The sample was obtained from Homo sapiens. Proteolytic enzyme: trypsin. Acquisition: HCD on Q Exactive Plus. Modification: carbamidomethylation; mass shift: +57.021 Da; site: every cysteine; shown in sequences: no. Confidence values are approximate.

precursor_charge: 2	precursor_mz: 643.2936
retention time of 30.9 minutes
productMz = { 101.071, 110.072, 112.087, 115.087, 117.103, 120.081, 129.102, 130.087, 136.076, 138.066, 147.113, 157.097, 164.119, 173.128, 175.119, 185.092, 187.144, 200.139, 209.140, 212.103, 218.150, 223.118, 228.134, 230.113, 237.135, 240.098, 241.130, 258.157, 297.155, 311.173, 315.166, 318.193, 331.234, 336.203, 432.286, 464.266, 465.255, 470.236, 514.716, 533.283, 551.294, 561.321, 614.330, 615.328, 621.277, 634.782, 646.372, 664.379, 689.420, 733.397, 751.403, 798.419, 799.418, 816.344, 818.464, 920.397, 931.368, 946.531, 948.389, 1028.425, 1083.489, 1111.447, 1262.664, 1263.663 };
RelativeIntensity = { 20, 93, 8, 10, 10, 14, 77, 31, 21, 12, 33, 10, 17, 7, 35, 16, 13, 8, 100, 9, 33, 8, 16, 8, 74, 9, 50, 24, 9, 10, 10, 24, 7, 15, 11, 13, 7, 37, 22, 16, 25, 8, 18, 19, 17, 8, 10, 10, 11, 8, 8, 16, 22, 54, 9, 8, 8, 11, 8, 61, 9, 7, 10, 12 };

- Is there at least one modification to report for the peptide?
  Nope.

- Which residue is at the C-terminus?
  R, that is, arginine.

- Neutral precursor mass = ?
  Result 1284.573 Da; calc: (m/z − 1.00728) × 2.

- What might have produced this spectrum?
  * TRPDGNCFYR	almost certain, 99%

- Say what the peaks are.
  112.087 immonium R-NH3; 120.081 immonium F; 136.076 immonium Y; 175.119 y1; 241.130 b2-NH3; 258.157 b2; 470.236 b4; 514.716 y8(2+); 634.782 precursor-NH3(2+); 816.344 y6; 931.368 y7; 948.389 b8; 1028.425 y8

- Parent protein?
  Ubiquitin thioesterase OTUB1 (OTUB1, Q96FW1), residues 85 to 94.

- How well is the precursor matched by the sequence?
  Compared with the calculated m/z (643.2908), the error amounts to +4.4 ppm.

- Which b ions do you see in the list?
  b2, b4 and b8.

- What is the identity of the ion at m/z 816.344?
  Peak m/z 816.344 -> y6: the last 6 residues (GNCFYR), charge 1+.